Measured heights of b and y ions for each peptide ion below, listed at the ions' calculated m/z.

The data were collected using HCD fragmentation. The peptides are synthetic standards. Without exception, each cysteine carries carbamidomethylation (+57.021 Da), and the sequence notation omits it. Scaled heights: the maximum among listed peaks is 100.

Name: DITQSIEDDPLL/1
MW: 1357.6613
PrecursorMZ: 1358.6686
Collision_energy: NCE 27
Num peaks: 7
330.166 27 b3
342.239 100 y3
458.225 51 b4
545.257 69 b5
658.341 75 b6
787.383 57 b7
1017.437 59 b9

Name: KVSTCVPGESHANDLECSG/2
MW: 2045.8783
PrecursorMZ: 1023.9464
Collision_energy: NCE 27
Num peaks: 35
228.171 7 b2
315.203 7 b3
323.102 24 y3
416.250 4 b4
452.145 7 y4
565.229 5 y5
576.281 9 b5
591.782 2 b11^2
627.301 3 b12^2
675.349 100 b6
680.256 2 y6
684.322 6 b13^2
741.836 34 b14^2
772.402 4 b7
794.299 4 y7
798.378 25 b15^2
829.424 3 b8
862.899 70 b16^2
865.336 6 y8
910.365 5 y17^2
942.914 45 b17^2
958.466 19 b9
959.899 4 y18^2
986.430 23 b18^2
1002.395 10 y9
1045.498 6 b10
1089.427 13 y10
1182.557 11 b11
1253.594 8 b12
1275.491 6 y12
1367.637 4 b13
1372.543 76 y13
1471.612 4 y14
1482.664 4 b14
1595.748 2 b15

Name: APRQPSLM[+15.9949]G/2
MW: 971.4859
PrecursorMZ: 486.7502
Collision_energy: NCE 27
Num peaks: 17
169.097 2 b2
223.075 65 y2
319.174 8 b6^2
325.198 5 b3
336.159 12 y3
375.716 17 b7^2
423.191 2 y4
449.234 46 b8^2
451.232 21 y8^2
453.257 18 b4
520.244 13 y5
550.310 2 b5
637.342 24 b6
648.302 1 y6
750.426 100 b7
804.403 6 y7
901.456 3 y8

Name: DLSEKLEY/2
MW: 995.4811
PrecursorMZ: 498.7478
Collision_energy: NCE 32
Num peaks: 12
182.081 94 y1
229.118 55 b2
311.124 3 y2
316.150 8 b3
424.208 5 y3
445.193 6 b4
552.303 38 y4
573.288 4 b5
681.345 18 y5
686.372 17 b6
768.377 100 y6
815.415 19 b7